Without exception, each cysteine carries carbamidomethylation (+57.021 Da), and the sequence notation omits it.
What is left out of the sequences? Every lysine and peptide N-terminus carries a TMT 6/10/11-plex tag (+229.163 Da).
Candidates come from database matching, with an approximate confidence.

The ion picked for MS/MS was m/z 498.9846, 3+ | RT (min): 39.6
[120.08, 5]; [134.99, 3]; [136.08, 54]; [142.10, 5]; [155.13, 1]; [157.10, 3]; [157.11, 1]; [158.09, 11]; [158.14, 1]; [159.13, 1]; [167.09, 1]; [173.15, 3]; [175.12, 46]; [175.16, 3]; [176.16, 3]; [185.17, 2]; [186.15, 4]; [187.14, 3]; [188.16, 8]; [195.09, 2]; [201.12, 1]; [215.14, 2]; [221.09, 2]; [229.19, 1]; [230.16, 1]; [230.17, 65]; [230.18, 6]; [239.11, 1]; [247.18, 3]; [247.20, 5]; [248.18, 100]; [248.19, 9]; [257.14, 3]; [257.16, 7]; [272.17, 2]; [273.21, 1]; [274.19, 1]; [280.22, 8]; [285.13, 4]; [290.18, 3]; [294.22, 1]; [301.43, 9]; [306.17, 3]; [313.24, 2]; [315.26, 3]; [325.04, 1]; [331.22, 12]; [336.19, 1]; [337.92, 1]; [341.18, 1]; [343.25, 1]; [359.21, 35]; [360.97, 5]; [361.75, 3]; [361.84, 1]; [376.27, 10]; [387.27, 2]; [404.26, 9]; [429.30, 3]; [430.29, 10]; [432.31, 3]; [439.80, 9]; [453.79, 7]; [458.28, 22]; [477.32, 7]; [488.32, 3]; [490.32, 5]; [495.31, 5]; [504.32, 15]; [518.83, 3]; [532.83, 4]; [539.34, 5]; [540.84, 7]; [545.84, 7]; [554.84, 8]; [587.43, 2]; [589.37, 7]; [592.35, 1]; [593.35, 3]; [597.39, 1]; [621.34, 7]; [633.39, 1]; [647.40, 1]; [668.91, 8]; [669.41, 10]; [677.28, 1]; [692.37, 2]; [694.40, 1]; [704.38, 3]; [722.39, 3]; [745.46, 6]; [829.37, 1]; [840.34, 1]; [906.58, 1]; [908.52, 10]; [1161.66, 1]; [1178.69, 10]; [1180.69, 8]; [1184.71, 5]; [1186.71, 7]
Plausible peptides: {"KYGVTTIVR": "low", "KYGVTTLVR": "low"}
Leucine and isoleucine cannot be told apart here.
Peak identities under the best match:
175.12,y1
274.19,y2
387.27,y3
488.32,y4
589.37,y5
745.46,y7
908.52,y8
587.43,b1
294.22,b1++
404.26,b3++
906.58,b4
453.79,b4++
504.32,b5++
554.84,b6++
157.11,y1-H2O
158.09,y1-NH3
257.16,y2-NH3
495.31,b5-H2O++
545.84,b6-H2O++
136.08,Imm-Y
230.17,intact tag

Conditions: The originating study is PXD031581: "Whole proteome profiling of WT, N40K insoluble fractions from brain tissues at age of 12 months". The sample is from Mus musculus. Recorded for this sample: run type: fraction series; material: hippocampus; time: 12 months of age; extract: RIPA-insoluble fraction (8 M urea, 2% SDS); tmt mix: wild type and N40K transgenic; fraction: 30. Enzyme used for proteolysis: trypsin. The instrument was Q Exactive HF, and the fragmentation method was HCD.